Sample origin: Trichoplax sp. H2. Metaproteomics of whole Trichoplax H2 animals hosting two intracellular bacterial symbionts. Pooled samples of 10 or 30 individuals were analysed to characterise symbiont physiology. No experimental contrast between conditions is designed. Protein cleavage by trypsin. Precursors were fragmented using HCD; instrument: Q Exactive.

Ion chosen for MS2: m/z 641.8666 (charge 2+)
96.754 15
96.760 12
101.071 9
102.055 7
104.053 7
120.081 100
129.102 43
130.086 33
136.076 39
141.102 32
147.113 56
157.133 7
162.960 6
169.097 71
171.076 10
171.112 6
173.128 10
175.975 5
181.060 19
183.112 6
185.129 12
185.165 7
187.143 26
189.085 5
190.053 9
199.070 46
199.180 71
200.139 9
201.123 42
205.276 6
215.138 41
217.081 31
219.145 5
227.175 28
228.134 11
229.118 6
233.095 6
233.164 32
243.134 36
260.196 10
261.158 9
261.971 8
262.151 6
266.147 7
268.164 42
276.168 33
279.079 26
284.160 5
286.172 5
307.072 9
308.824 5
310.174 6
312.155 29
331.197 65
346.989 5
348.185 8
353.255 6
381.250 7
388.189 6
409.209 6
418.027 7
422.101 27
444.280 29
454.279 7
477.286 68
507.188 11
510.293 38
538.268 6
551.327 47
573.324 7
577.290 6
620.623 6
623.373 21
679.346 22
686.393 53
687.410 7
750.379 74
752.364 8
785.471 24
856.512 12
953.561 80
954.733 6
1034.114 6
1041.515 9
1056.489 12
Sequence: ESIPAVLEIPSK (secure)
Modifications: none; Monoisotopic mass: 1281.7180 Da; Matched intensity: 36%; Source protein: V-type proton ATPase subunit F (TRIADDRAFT_37267, B3RMB4); Location: 92-103; Precursor neutral mass: 1281.719 Da
Ion assignments: y1 (147.113) | y3 (331.197) | y4 (444.280) | y5 (573.324) | y7 (785.471) | y8 (856.512) | y9 (953.561) | y9++ (477.286) | b2 (217.081) | y1-H2O (129.102) | y1-NH3 (130.086) | b2-H2O (199.070) | b3-H2O (312.155) | b4-H2O (409.209) | a1 (102.055) | a2 (189.085) | internal-PAV (268.164) | internal-IPAV (381.250) | internal-PAVLE (510.293) | internal-PAVLEI (623.373)